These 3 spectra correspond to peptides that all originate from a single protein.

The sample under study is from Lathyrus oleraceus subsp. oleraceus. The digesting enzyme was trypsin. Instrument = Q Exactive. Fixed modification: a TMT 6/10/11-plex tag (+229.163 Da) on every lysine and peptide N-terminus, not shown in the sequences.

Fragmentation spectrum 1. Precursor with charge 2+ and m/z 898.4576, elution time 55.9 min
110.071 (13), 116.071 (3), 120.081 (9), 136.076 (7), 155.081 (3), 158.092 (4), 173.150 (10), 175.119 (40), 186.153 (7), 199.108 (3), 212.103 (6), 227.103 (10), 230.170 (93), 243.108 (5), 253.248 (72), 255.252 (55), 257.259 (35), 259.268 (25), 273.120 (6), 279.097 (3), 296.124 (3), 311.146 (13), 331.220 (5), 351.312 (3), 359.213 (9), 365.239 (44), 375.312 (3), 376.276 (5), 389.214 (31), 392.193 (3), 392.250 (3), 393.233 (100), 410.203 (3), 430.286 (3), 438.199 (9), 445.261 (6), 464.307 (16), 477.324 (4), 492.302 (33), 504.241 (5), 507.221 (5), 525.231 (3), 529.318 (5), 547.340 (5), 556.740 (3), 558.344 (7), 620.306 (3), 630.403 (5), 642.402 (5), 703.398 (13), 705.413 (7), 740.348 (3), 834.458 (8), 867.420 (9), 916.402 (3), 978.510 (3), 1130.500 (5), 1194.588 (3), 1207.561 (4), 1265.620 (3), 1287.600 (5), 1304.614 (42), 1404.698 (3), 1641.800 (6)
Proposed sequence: YVPGGPESIYDVDR (prob. 99%)
Fragment annotation: Y immonium 136.076, internal-PG 155.081, y1-17 158.092, y1 175.119, internal-PE-28 199.108, internal-PGG 212.103, internal-PE 227.103, tag ion 230.170, y2-17 273.120, internal-YD 279.097, a1 365.239, y3 389.214, b1 393.233, internal-PGGPE 438.199, a2 464.307, b2 492.302, y4 504.241, internal-PGGPES 525.231, b5 703.398, y7 867.420, y11 1207.561, y12 1304.614

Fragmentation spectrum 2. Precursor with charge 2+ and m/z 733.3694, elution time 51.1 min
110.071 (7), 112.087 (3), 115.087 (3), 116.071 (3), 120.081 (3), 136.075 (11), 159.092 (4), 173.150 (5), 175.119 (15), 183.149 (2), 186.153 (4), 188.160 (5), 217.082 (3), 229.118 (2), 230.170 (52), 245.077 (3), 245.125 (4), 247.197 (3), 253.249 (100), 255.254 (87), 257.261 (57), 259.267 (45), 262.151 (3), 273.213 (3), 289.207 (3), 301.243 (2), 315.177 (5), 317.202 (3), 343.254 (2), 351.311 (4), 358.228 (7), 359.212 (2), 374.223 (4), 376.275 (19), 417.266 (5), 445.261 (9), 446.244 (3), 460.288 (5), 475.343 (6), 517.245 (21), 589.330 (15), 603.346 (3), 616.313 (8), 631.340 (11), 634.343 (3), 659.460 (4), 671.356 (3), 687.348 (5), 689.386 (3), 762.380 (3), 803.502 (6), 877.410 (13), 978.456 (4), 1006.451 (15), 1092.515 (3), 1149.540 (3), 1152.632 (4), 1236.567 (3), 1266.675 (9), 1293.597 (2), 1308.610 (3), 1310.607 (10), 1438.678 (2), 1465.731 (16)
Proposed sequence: SGAWMDEVVSR (prob. 99%)
Fragment annotation: R-17 immonium 112.087, W immonium 159.092, y1 175.119, tag ion 230.170, y2-17 245.125, y2 262.151, a1 289.207, b1 317.202, b2 374.223, a3 417.266, b3 445.261, y4 460.288, y5 589.330, a4 603.346, b4 631.340, b5 762.380, b6 877.410, a7 978.456, b7 1006.451, y9 1092.515, y10 1149.540, precursor 1465.731

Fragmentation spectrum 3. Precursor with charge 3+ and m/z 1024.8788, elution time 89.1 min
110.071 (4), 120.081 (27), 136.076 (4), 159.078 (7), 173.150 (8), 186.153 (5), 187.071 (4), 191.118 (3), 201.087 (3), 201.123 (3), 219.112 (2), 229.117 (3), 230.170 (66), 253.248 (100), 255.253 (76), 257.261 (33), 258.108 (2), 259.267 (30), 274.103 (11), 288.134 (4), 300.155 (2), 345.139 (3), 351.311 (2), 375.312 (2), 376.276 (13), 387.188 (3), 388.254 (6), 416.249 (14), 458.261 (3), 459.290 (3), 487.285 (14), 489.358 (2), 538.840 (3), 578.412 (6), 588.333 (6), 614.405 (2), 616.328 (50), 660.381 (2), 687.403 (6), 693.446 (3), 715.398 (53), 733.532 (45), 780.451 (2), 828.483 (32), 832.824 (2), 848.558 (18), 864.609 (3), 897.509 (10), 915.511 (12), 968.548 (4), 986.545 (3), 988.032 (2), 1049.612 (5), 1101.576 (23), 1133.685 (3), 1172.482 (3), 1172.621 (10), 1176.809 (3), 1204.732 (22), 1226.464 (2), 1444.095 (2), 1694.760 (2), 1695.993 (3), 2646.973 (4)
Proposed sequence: WAEVLSADAFSAFEDAGLDDKK (prob. 99%)
Fragment annotation: F immonium 120.081, internal-AD 187.071, internal-AF-28 191.118, internal-AE 201.087, internal-LS 201.123, internal-AF 219.112, internal-EV 229.117, tag ion 230.170, internal-ADA 258.108, internal-SAD 274.103, internal-AEV 300.155, internal-SADA 345.139, y1 376.276, internal-LSAD 387.188, a1 388.254, b1 416.249, a2 459.290, b2 487.285, y5^2 538.840, a3 588.333, b3 616.328, y8^2 660.381, a4 687.403, b4 715.398, y2 733.532, b5 828.483, y3 848.558, b6-18 897.509, b6 915.511, b7 986.545, b8 1101.576, y6 1133.685, b9 1172.621, y7 1204.732

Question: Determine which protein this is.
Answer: oligopeptidase A (KIW84_023900, A0A9D5BCB2, Pisum sativum).

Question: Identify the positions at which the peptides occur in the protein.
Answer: SGAWMDEVVSR (517-527), YVPGGPESIYDVDR (666-679), WAEVLSADAFSAFEDAGLDDKK (717-738).

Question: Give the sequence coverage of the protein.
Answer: They cover 6% of the protein, 47 of its 787 residues.